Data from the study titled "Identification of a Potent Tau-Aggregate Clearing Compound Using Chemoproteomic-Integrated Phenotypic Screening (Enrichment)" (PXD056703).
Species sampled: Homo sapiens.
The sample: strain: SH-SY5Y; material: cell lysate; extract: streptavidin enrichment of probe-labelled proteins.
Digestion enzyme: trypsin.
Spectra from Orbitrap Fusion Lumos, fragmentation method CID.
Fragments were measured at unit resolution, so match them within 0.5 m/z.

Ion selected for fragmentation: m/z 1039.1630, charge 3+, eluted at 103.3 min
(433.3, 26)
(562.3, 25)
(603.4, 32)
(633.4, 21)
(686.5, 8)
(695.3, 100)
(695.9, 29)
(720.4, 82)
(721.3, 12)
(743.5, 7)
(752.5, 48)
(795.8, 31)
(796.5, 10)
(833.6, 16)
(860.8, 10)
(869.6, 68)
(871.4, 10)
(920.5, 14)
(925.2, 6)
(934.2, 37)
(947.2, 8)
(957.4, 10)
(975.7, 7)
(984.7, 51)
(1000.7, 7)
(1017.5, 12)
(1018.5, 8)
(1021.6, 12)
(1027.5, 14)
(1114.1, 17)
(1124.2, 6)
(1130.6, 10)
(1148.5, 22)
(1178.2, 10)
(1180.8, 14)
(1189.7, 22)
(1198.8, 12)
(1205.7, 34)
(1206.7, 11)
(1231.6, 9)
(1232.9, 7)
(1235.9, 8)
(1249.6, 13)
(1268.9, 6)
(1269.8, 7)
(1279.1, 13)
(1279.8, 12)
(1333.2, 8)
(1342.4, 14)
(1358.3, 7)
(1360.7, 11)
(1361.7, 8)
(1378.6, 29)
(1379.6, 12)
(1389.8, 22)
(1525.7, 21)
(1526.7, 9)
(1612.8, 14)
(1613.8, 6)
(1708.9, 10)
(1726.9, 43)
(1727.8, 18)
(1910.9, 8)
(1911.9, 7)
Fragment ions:
- 433.3: y2
- 562.3: y3
- 633.4: y4
- 720.4: y5
- 833.6: y6
- 920.5: y7
- 1021.6: y8
- 1205.7: y10
- 603.4: y10^2
- 1389.8: y12
- 695.3: y12^2
- 752.5: y13^2
- 795.8: y14^2
- 869.6: y15^2
- 934.2: y16^2
- 984.7: y17^2
- 1114.1: y19^2
- 1178.2: y20^2
- 1235.9: y21^2
- 1279.1: y22^2
- 1358.3: y24^2
- 1017.5: b9
- 1148.5: b10
- 1249.6: b11
- 1378.6: b12
- 1525.7: b13
- 1612.8: b14
- 1726.9: b15
- 1910.9: b17
- 1198.8: b22^2
- 1342.4: b25^2
- 925.2: y16-H2O^2
- 975.7: y17-H2O^2
- 871.4: b8-H2O
- 1130.6: b10-H2O
- 1231.6: b11-H2O
- 1360.7: b12-H2O
- 947.2: b17-H2O^2
- 1189.7: b22-H2O^2
- 1333.2: b25-H2O^2
- 721.3: y5 isotope
- 1018.5: b9 isotope
- 1206.7: y10 isotope
- 1361.7: b12-H2O isotope
- 1379.6: b12 isotope
- 1526.7: b13 isotope
- 1613.8: b14 isotope
- 1727.8: b15 isotope
- 1911.9: b17 isotope
Candidate: LWTSASDQQMTEFSNPSPSTSISAEGK(+229.16)
Probability: 99%
Calculated monoisotopic mass: 3114.4655 Da | Precursor error: +0.5 ppm | Explained intensity: 87% | Protein: Nucleoporin NDC1 (NDC1, Q9BTX1) | Species: Homo sapiens | Order not fixed by the main ion series: L1-T3, S4-A5, P16-S17, P18-S19, G26-K27